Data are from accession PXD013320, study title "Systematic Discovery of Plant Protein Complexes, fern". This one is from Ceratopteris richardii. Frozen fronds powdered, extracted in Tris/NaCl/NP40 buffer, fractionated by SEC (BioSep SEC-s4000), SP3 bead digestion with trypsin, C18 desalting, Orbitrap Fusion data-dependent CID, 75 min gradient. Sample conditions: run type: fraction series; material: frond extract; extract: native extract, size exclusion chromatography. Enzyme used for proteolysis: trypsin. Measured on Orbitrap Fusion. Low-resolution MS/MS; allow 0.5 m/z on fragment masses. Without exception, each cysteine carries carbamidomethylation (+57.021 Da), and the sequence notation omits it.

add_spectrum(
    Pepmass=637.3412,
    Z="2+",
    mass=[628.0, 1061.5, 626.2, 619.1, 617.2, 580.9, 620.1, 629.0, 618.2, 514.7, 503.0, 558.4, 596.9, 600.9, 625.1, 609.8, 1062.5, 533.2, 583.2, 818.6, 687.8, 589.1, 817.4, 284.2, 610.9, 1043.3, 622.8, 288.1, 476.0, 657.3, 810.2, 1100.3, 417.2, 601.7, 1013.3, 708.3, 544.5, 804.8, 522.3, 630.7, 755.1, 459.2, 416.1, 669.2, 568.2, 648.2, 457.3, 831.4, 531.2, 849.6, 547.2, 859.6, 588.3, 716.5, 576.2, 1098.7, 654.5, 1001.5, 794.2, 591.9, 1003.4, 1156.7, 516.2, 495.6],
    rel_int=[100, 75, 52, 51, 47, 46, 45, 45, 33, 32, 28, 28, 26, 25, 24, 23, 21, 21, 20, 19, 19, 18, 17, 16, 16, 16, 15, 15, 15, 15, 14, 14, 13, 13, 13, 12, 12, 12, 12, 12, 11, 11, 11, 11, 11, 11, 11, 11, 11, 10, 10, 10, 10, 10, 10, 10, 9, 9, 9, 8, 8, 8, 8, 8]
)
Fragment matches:
  628.0 precursor-H2O^2
  1061.5 y9
  617.2 y5
  580.9 y10^2
  558.4 b5
  1062.5 y9 iso1
  817.4 y7
  288.1 y2
  657.3 b6
  416.1 y3
  457.3 b4
  716.5 y6
Top hit: LVDETVNSQLR, 0.99
Calculated mass: 1272.6674 Da; Error: +0.4 ppm; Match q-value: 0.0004; Protein match: Eukaryotic translation initiation factor 3 subunit L (KP509_03G028800, A0A8T2V564); Protein positions: 354-364